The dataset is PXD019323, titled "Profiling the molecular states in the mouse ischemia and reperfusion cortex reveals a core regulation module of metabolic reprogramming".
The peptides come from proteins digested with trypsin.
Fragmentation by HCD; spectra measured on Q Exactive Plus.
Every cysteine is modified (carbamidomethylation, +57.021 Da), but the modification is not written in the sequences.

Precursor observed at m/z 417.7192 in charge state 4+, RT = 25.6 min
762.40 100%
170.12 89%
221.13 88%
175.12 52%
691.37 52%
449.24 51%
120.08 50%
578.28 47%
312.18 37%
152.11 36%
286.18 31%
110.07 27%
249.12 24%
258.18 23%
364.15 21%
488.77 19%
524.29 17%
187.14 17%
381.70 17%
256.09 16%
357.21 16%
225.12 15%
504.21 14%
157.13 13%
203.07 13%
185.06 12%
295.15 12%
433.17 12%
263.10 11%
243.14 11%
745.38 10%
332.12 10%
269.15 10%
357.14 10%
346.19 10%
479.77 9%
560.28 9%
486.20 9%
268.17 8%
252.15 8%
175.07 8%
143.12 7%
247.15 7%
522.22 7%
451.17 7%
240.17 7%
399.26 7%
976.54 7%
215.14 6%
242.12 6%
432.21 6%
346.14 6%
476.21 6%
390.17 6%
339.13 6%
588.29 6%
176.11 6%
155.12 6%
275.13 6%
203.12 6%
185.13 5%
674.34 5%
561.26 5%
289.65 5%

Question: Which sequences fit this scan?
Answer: TFDSAVAK(hib)ALEHHR (probable, 90%)

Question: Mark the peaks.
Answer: 110.07 = immonium H | 120.08 = immonium F | 157.13 = internal AL-CO | 175.07 = internal DS-CO | 175.12 = y1 | 185.06 = internal DS-H2O | 185.13 = internal AL | 203.07 = internal DS | 215.14 = internal LE-CO | 221.13 = a2 | 225.12 = y3 2+ | 243.14 = internal LE | 249.12 = b2 | 258.18 = internal AK(hib)-CO | 263.10 = internal FD | 286.18 = internal AK(hib) | 289.65 = y4 2+ | 295.15 = y2-NH3 | 312.18 = y2 | 346.14 = b3-H2O | 346.19 = y5 2+ | 357.21 = internal AK(hib)A | 364.15 = b3 | 381.70 = y6 2+ | 399.26 = internal K(hib)AL | 432.21 = y3-NH3 | 433.17 = b4-H2O | 449.24 = y3 | 479.77 = y7-H2O 2+ | 488.77 = y7 2+ | 504.21 = b5-H2O | 522.22 = b5 | 524.29 = y8 2+ | 561.26 = y4-NH3 | 578.28 = y4 | 674.34 = y5-NH3 | 691.37 = y5 | 745.38 = y6-NH3 | 762.40 = y6 | 976.54 = y7